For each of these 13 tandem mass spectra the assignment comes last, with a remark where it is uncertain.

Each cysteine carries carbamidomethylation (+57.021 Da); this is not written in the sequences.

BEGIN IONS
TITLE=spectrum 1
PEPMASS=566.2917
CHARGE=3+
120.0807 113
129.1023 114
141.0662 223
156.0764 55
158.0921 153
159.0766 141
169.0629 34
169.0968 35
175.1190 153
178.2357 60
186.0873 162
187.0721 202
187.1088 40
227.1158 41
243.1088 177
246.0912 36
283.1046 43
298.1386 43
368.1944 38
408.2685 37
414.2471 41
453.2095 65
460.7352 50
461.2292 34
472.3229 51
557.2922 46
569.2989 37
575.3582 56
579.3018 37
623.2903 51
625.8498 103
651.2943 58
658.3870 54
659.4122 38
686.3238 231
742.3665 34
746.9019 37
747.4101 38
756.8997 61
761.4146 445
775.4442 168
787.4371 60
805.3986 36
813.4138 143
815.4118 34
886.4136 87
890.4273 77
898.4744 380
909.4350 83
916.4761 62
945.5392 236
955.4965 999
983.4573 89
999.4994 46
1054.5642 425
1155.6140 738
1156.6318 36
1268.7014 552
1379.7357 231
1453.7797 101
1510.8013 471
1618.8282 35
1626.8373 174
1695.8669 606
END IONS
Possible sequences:
1) AN(deam)GGQLTVGHGETVTVR (prob. 0.75)
Peaks accounted for: 158.09 is y1-17; 159.08 is a2; 169.06 is b2-18; 175.12 is y1; 186.09 is internal GQ; 187.07 is b2; 243.11 is internal GGQ; 283.10 is b4-18; 569.30 is y11-18(2+); 575.36 is y5; 625.85 is y12-18(2+); 742.37 is b8; 746.90 is y15-18(2+); 747.41 is y15-18(2+)+i; 761.41 is y7; 813.41 is y16(2+); 898.47 is y8; 955.50 is y9; 1054.56 is y10; 1155.61 is y11; 1268.70 is y12; 1379.74 is y13-17; 1453.78 is y14; 1510.80 is y15

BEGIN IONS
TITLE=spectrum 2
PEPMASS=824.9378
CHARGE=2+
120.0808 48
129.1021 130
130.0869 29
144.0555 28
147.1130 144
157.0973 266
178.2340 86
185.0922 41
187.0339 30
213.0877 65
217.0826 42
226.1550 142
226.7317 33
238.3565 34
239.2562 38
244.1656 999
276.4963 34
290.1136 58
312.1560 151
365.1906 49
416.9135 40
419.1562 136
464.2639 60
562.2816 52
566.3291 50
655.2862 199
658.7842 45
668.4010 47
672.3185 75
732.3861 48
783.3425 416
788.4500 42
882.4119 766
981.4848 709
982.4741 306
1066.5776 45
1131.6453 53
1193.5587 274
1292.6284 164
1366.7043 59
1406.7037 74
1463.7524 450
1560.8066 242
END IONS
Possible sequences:
1) (fo)-NFEVHQVVPDVIPK (prob. 0.90)
Theoretical neutral mass: 1647.8621 Da | Mass error: -0.6 ppm | Intensity explained: 70% | Source protein: Protein D2-like isoform X1 (LOC113503210, A0A7E5WJL8) | Stretches of unproven order: N1-F2, P9-D10
Peaks accounted for: 120.08 is immonium F; 129.10 is y1-18; 130.09 is y1-17; 147.11 is y1; 185.09 is internal PD-28; 213.09 is internal PD; 226.16 is y2-18; 244.17 is y2; 290.11 is b2; 312.16 is internal VPD; 365.19 is internal VHQ; 419.16 is b3; 464.26 is internal VHQV; 566.33 is y10(2+); 655.29 is b5; 668.40 is y6; 783.34 is b6; 882.41 is b7; 981.48 is b8; 1131.65 is y10; 1193.56 is b10; 1292.63 is b11

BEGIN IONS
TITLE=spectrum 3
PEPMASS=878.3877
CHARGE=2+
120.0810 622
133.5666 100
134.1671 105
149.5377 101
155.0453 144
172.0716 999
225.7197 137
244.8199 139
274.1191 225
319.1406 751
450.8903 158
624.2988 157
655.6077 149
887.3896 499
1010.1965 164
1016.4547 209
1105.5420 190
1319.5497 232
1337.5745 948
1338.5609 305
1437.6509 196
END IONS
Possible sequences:
1) GNFVGTYESCSTSAFK isolated at M+1 (prob. 0.90)
Theoretical neutral mass: 1753.7618 Da | Intensity explained: 67% | Stretches of unproven order: G1-N2, G5-Y7, S9-K16
Peaks accounted for: 120.08 is immonium F; 155.05 is b2-17; 172.07 is b2; 319.14 is b3; 887.39 is y8; 1016.45 is y9; 1319.55 is y12-18; 1337.57 is y12

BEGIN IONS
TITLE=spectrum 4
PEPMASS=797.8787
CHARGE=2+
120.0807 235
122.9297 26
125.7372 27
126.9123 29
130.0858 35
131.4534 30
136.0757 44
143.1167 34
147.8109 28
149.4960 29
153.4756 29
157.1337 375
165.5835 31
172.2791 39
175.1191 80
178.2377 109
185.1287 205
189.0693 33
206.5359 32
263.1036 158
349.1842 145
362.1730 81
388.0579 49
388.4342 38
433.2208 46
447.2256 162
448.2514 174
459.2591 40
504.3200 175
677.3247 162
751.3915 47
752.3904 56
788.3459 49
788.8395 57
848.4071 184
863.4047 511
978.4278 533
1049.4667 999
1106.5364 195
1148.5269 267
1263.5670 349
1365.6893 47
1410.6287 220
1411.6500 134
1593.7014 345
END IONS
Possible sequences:
1) AIFDVAN(deam)WNDVSSR (prob. 0.99)
Theoretical neutral mass: 1593.7423 Da | Mass error: +0.3 ppm | Intensity explained: 70% | Source protein: Superoxide dismutase (LOC113508859, A0A7E5X3N0) | Stretches of unproven order: A1-I2, N9-D10
Peaks accounted for: 120.08 is immonium F; 157.13 is a2; 175.12 is y1; 185.13 is b2; 263.10 is internal FD; 349.18 is y3; 362.17 is internal FDV; 447.23 is b4; 448.25 is y4; 677.32 is y6; 863.40 is y7; 978.43 is y8; 1049.47 is y9; 1148.53 is y10; 1263.57 is y11; 1410.63 is y12

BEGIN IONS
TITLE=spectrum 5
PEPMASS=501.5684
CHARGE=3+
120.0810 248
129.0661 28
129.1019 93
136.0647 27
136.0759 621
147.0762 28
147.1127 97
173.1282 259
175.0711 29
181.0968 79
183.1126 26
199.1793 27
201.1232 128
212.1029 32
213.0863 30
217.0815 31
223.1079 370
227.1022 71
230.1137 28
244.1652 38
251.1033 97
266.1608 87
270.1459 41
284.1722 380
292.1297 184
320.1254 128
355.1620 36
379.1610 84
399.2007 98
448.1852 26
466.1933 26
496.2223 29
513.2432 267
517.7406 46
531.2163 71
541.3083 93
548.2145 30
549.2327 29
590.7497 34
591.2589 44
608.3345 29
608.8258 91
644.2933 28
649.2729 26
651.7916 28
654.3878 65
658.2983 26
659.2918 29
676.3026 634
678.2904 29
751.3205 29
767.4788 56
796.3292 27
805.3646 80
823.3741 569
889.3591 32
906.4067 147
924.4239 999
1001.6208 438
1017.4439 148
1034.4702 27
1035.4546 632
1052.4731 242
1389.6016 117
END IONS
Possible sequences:
1) LSSYQTFYNN(deam)HK (prob. 0.98)
Theoretical neutral mass: 1501.6838 Da | Mass error: -0.3 ppm | Intensity explained: 77% | Source protein: Eukaryotic translation initiation factor 3 subunit M (LOC113508254, A0A7E5X1G5) | Stretches of unproven order: S3-Y4
Peaks accounted for: 120.08 is immonium F; 129.10 is y1-18; 136.08 is immonium Y; 147.08 is internal SS-28; 147.11 is y1; 173.13 is a2; 175.07 is internal SS; 183.11 is b2-18; 201.12 is b2; 212.10 is internal QT-18; 223.11 is internal SY-28; 230.11 is internal QT; 251.10 is internal SY; 266.16 is y2-18; 270.15 is b3-18; 284.17 is y2; 292.13 is internal YQ; 379.16 is internal SYQ; 399.20 is y3; 466.19 is internal SSYQ; 496.22 is y4-17; 513.24 is y4; 517.74 is y8-18(2+); 651.79 is y10(2+); 676.30 is y5; 823.37 is y6; 906.41 is y7-18; 924.42 is y7; 1034.47 is y8-18; 1035.45 is y8-17; 1052.47 is y8; 1389.60 is y11

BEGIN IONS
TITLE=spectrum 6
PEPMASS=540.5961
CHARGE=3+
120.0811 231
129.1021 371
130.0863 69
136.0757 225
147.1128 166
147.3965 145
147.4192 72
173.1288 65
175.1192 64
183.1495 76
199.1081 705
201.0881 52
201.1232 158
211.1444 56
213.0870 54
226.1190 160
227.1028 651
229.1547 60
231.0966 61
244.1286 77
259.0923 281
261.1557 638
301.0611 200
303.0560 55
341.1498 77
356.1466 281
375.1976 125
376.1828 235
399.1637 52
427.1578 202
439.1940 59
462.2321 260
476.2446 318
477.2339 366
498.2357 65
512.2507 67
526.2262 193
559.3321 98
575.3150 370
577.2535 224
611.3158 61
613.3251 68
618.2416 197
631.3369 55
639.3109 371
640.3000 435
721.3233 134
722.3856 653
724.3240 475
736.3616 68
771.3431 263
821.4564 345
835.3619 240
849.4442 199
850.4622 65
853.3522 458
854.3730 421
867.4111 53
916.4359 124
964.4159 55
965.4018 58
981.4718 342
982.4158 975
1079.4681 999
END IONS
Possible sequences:
1) LSSDHVPIMYTN(deam)NK (prob. 0.95)
Theoretical neutral mass: 1618.7661 Da | Mass error: +0.2 ppm | Intensity explained: 31% | Stretches of unproven order: L1-S2, S3-V6
Peaks accounted for: 129.10 is y1-18; 130.09 is y1-17; 136.08 is immonium Y; 147.11 is y1; 173.13 is a2; 201.12 is b2; 244.13 is y2-17; 261.16 is y2; 376.18 is y3; 427.16 is internal SSDH; 439.19 is internal SDHV; 477.23 is y4; 611.32 is a6; 639.31 is b6; 640.30 is y5; 721.32 is internal PIMYTN(deam); 736.36 is b7; 821.46 is a8; 849.44 is b8; 981.47 is y8

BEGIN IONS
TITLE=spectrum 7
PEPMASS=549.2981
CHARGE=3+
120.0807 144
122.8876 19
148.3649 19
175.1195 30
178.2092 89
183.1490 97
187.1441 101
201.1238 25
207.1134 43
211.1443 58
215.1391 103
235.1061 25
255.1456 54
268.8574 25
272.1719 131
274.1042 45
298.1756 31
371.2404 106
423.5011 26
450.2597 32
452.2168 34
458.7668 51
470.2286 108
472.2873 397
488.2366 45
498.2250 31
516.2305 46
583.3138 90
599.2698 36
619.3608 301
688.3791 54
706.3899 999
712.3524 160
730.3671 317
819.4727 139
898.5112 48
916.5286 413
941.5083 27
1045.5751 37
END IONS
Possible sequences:
1) LTN(deam)GTIEPLSFTVPR (prob. 0.90)
Theoretical neutral mass: 1644.8723 Da | Mass error: +0.1 ppm | Intensity explained: 92% | Source protein: Coronin (LOC113491793, A0A7E5V8Z5) | Stretches of unproven order: L1-T2, N3-T5
Peaks accounted for: 120.08 is immonium F; 175.12 is y1; 183.15 is internal PL-28; 187.14 is a2; 201.12 is internal LS; 207.11 is internal SF-28; 211.14 is internal PL; 215.14 is b2; 235.11 is internal SF; 255.15 is y2-17; 272.17 is y2; 274.10 is internal TN(deam)G; 298.18 is internal PLS; 371.24 is y3; 450.26 is y8-17(2+); 458.77 is y8(2+); 470.23 is b5-18; 472.29 is y4; 488.24 is b5; 583.31 is b6-18; 619.36 is y5; 688.38 is y6-18; 706.39 is y6; 712.35 is b7-18; 730.37 is b7; 819.47 is y7; 898.51 is y8-18; 916.53 is y8; 1045.58 is y9

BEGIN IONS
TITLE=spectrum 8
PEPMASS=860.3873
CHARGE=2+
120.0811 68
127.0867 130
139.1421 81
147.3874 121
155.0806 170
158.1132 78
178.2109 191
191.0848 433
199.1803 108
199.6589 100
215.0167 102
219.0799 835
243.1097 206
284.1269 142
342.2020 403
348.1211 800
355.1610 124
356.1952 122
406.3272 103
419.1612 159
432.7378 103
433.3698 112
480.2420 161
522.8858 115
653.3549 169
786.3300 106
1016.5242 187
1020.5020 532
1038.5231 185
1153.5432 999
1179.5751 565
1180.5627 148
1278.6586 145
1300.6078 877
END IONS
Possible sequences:
1) M(ox)AEAFN(deam)GGDGVTYELK isolated at M+1 (prob. 0.55)
Peaks accounted for: 120.08 is immonium F; 155.08 is b2-64; 191.08 is a2; 219.08 is b2; 284.13 is b3-64; 348.12 is b3; 355.16 is b4-64; 419.16 is b4; 653.35 is y5; 1020.50 is y10-18; 1038.52 is y10; 1153.54 is y11; 1300.61 is y12

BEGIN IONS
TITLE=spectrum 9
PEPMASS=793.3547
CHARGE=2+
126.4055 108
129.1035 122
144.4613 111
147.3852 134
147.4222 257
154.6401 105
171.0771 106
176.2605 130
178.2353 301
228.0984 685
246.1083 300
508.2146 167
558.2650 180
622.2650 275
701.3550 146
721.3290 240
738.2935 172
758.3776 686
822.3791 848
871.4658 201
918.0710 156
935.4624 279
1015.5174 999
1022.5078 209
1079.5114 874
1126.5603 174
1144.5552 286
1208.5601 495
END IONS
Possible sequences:
1) TSGMEGSITVNGM(ox)ER isolated at M+1 (prob. 0.99)
Theoretical neutral mass: 1583.6920 Da | Intensity explained: 78% | Stretches of unproven order: T1-G3, G12-R15
Peaks accounted for: 171.08 is b2-18; 228.10 is b3-18; 246.11 is b3; 508.21 is y4; 558.27 is y5-64; 622.27 is y5; 721.33 is y6; 758.38 is y7-64; 822.38 is y7; 871.47 is y8-64; 935.46 is y8; 1015.52 is y10-64; 1022.51 is y9; 1079.51 is y10; 1144.56 is y11-64; 1208.56 is y11

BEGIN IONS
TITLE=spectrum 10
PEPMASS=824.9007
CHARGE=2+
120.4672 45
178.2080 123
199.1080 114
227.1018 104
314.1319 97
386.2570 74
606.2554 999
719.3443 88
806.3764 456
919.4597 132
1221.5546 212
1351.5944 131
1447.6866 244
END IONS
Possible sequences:
1) ISPESSQISLPDSCK isolated at M+1 (prob. 0.90)
Theoretical neutral mass: 1646.7822 Da | Intensity explained: 76% | Source protein: Uncharacterized protein LOC113496067 (LOC113496067, A0A7E5VRR3) | Stretches of unproven order: I1-S2, P3-Q7, P11-K15
Peaks accounted for: 199.11 is internal PE-28; 227.10 is internal PE; 606.26 is y5; 719.34 is y6; 806.38 is y7; 919.46 is y8; 1447.69 is y13

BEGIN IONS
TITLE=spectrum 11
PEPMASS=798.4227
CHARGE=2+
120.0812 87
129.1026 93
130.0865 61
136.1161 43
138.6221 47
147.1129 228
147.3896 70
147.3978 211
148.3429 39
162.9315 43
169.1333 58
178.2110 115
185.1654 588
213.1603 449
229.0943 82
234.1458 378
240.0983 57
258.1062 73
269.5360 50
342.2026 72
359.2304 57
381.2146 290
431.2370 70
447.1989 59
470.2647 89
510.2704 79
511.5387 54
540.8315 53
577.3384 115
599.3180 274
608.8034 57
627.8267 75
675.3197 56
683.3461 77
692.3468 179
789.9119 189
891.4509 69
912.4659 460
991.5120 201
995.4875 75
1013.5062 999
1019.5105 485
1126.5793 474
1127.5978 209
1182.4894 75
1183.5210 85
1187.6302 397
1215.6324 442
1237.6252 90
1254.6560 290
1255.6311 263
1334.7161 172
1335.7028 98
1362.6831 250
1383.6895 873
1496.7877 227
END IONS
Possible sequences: not identified

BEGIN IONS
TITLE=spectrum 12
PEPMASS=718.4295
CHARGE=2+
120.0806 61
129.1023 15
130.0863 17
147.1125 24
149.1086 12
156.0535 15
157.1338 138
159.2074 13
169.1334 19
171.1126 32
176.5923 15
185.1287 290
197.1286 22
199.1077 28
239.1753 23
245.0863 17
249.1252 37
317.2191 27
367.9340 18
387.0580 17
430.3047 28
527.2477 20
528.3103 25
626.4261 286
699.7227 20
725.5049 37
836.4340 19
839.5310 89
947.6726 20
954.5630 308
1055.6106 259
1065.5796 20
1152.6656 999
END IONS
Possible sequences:
1) ALVPTN(deam)NVPVLGIK (prob. 0.95)
Theoretical neutral mass: 1434.8446 Da | Mass error: -0.1 ppm | Intensity explained: 88% | Source protein: non-specific serine/threonine protein kinase (LOC113507599, A0A7E5WZD4) | Stretches of unproven order: A1-L2, N7-V8, P9-V10, G12-I13
Peaks accounted for: 129.10 is y1-18; 130.09 is y1-17; 147.11 is y1; 157.13 is a2; 169.13 is internal VP-28; 171.11 is internal LG; 185.13 is b2; 197.13 is internal VP; 199.11 is internal PT; 317.22 is y3; 430.30 is y4; 527.25 is internal PTN(deam)NV; 528.31 is y10(2+); 626.43 is y6; 839.53 is y8; 954.56 is y9; 1055.61 is y10; 1152.67 is y11

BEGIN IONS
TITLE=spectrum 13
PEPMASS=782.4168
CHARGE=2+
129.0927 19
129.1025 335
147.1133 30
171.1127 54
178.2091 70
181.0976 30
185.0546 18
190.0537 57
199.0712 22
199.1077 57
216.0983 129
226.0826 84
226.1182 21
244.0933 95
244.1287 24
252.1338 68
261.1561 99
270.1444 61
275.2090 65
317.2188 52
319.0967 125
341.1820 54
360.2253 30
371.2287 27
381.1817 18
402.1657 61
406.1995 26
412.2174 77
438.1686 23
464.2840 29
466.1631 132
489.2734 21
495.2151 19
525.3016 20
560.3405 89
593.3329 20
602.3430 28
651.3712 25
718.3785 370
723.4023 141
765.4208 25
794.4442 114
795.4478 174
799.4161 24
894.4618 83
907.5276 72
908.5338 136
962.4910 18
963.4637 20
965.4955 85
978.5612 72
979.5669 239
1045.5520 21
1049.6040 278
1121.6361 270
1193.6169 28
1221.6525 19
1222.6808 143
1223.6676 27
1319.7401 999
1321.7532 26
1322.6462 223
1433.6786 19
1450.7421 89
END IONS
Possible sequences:
1) IKEDLAEYLEVNK (prob. 0.90)
Theoretical neutral mass: 1562.8192 Da | Mass error: -0.1 ppm | Intensity explained: 20% | Source protein: Heat shock protein 83 (LOC113496266, A0A7E5VSK5) | Termini: one end was not made by the enzyme | Stretches of unproven order: D4-L5
Peaks accounted for: 129.10 is y1-18; 147.11 is y1; 244.13 is y2-17; 261.16 is y2; 360.23 is y3; 371.23 is b3; 489.27 is y4; 602.34 is y5; 765.42 is y6; 799.42 is b7; 894.46 is y7; 962.49 is b8; 965.50 is y8; 1193.62 is y10; 1322.65 is y11; 1450.74 is y12

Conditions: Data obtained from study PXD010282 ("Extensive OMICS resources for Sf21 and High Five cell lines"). The study covers Spodoptera frugiperda and Trichoplusia ni. The protein sample was treated with trypsin for digestion. Charge deconvolution was applied to those fragments whose charge was readable.